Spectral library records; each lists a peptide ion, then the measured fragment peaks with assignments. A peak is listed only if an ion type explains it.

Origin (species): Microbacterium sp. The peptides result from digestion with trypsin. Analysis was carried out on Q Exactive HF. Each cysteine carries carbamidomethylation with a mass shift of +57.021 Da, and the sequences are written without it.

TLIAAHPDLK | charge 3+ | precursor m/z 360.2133
BEGIN PEAKS
84.0813(1104) [K-NH3 immonium]
86.0970(6958) [L/I immonium]
110.0716(2179) [H immonium]
129.1023(1865) [y1-H2O]
130.0862(502) [y1-NH3]
147.1128(2001) [y1]
157.1334(1768) [IA-CO internal]
185.1278(1133) [IA internal]
187.1440(10000) [a2]
213.0860(563) [PD internal]
215.1385(576) [b2]
242.1881(374) [y2-H2O]
260.1964(2996) [y2]
280.1418(1119) [AAH internal]
472.2772(2305) [y4]
680.3658(439) [y6]
751.4053(1196) [y7]
END PEAKS
Confidence in the match: 99%

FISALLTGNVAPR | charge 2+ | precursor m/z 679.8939
BEGIN PEAKS
120.0810(7666) [F immonium]
175.1190(756) [y1]
233.1645(10000) [a2]
261.1592(3220) [b2]
330.1815(1000) [b3-H2O]
343.2079(761) [y3]
348.1904(1072) [b3]
401.2188(3032) [b4-H2O]
419.2310(1002) [b4]
613.3419(3767) [y6]
714.3867(7031) [y7]
827.4713(8608) [y8]
940.5543(2639) [y9]
1011.5936(940) [y10]
1098.6331(9180) [y11]
END PEAKS
Confidence in the match: 99%

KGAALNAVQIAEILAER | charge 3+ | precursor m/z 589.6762
BEGIN PEAKS
175.1186(6913) [y1]
375.2008(6903) [y3]
488.2795(6272) [y4]
601.3625(6425) [y5]
626.3638(9541) [b7]
725.4278(10000) [b8]
801.4441(8146) [y7]
853.4813(7027) [b9]
END PEAKS
Confidence in the match: 99%

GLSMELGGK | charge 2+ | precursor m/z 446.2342
BEGIN PEAKS
84.0812(615) [K-NH3 immonium]
86.0968(3650) [L/I immonium]
102.0555(437) [E immonium]
129.1026(450) [y1-H2O]
143.1179(10000) [a2]
171.1130(1725) [b2]
204.1340(508) [y2]
261.1559(1565) [y3]
374.2368(682) [y4]
503.2831(614) [y5]
721.3530(2362) [y7]
END PEAKS
Confidence in the match: 99%